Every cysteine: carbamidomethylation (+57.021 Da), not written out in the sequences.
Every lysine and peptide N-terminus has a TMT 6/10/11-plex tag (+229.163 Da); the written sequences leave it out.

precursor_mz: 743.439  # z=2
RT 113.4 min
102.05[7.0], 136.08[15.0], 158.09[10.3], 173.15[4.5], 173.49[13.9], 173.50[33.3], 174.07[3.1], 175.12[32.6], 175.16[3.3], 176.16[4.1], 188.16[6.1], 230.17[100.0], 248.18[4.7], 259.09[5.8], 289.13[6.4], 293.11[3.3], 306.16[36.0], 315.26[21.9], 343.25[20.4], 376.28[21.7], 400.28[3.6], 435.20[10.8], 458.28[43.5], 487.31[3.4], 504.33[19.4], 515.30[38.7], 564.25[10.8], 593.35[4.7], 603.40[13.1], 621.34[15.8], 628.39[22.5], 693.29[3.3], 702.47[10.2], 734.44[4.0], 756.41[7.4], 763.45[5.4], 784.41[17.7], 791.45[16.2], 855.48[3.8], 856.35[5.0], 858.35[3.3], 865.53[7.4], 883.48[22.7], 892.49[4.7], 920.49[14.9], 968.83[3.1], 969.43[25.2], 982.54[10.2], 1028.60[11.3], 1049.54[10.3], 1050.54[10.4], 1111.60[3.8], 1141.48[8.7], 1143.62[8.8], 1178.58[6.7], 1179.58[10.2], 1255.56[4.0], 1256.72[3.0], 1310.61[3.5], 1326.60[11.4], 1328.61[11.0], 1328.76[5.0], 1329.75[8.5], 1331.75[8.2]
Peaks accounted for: 376.28 y1; 504.33 y2; 603.40 y3; 702.47 y4; 865.53 y5; 1028.60 y6; 1143.62 y7; 343.25 b1; 458.28 b2; 621.34 b3; 784.41 b4; 883.48 b5; 982.54 b6; 487.31 y2-17; 315.26 a1; 593.35 a3; 756.41 a4; 855.48 a5; 734.44 prec-18^2+; 136.08 imm(Y); 230.17 whole tag
Sequences that fit:
#1 IDYYVVQK (confidence 0.99)
Modifications: only the fixed ones
Elemental formula: C65[13C]8H114N12[15N]2O18
Monoisotopic mass: 1484.8645 Da
Matched intensity: 46%
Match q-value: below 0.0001
Order not fixed by the main ion series: none
Looks chimeric with: LGDLYEEEMR, 2+, precursor 742.37. Ions: 175.12 y1; 306.16 y2; 400.28 b2; 435.20 y3; 515.30 b3; 564.25 y4; 628.39 b4; 693.29 y5; 791.45 b5; 856.35 y6; 920.49 b6; 969.43 y7; 1049.54 b7; 1141.48 y9; 1178.58 b8

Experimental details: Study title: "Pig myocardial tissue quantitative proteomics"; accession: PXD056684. Material from Sus scrofa domesticus was analysed. The sample: strain: Large White; material: myocardial tissue. Digestion: trypsin. Tandem mass spectra were obtained on Orbitrap Fusion by means of HCD fragmentation.